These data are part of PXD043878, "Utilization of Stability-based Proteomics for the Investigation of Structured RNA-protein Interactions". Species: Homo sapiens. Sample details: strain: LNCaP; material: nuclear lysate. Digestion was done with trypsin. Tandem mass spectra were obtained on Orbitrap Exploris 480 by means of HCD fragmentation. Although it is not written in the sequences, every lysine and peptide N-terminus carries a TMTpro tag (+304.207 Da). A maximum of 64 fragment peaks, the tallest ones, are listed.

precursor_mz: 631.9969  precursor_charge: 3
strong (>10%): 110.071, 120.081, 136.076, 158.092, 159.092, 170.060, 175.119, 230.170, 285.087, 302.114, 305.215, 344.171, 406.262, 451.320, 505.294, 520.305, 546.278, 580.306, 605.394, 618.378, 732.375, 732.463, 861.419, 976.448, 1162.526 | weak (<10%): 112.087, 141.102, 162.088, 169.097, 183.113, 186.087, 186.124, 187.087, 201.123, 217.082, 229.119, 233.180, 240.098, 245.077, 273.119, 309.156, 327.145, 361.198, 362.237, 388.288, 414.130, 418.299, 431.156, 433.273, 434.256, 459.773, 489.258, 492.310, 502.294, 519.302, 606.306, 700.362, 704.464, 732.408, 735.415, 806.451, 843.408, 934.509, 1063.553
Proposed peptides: {"TNLVWDEVSGQWR": 0.99}
PTMs: only the fixed ones
Elemental formula: C79[13C]7H129N21[15N]2O25
Theoretical neutral mass: 1892.9706 Da
Matched intensity: 66%
Protein: Ribosome biogenesis regulatory protein homolog (RRS1, Q15050)
Position in protein: 129-141
Order taken from the database: L3-V4, V8-S9
Labelled peaks:
* 159.09 = W immonium
* 520.31 = b2
* 605.39 = a3
* 175.12 = y1
* 732.46 = b4
* 861.42 = y7
* 976.45 = y8
* 732.38 = y6
* 546.28 = y4
* 406.26 = b1
* 305.22 = whole tag
* 302.11 = WD internal
* 344.17 = y2-NH3
* 158.09 = y1-NH3
* 1162.53 = y9
* 245.08 = DE internal
* 704.46 = a4
* 273.12 = SGQ internal
* 502.29 = b2-H2O
* 361.20 = y2
* 843.41 = y7-H2O
* 201.12 = EV-CO internal
* 186.09 = GQ internal
* 489.26 = y3
* 431.16 = WDE internal
* 492.31 = a2
* 112.09 = R-NH3 immonium
* 217.08 = DE-CO internal
* 229.12 = EV internal